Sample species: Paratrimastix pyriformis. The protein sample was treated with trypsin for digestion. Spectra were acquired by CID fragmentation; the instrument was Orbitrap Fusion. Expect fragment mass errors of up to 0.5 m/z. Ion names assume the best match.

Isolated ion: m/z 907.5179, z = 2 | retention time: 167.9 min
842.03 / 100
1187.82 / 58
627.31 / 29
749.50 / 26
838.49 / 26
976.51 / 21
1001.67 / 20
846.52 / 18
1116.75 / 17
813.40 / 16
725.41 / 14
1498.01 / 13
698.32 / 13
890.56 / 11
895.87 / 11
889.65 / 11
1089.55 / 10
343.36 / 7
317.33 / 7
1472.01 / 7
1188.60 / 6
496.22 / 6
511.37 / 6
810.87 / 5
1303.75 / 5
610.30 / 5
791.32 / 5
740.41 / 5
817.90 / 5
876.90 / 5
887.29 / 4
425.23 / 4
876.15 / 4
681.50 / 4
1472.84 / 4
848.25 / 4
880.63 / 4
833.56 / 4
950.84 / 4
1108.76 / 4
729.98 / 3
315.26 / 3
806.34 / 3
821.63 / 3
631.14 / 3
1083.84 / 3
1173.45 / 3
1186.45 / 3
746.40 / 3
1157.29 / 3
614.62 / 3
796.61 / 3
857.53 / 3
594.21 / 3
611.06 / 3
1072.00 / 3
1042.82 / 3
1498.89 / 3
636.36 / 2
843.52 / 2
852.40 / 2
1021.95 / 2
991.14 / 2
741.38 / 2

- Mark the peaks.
  317.33: y3
627.31: y6
698.32: y7
813.40: y8
976.51: y9
1089.55: y10
1303.75: y12
1472.01: y14
343.36: b1
511.37: b3
725.41: b5
838.49: b6
1001.67: b7
1116.75: b8
1187.82: b9
1498.01: b12
610.30: y6-NH3
681.50: y7-NH3
315.26: a1
1472.84: y14 isotope
1498.89: b12 isotope

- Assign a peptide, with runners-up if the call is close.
  - [+229.1629]-LPATLLYDAPNVNAL - high

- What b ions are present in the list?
  b1, b3, b5, b6, b7, b8, b9 and b12.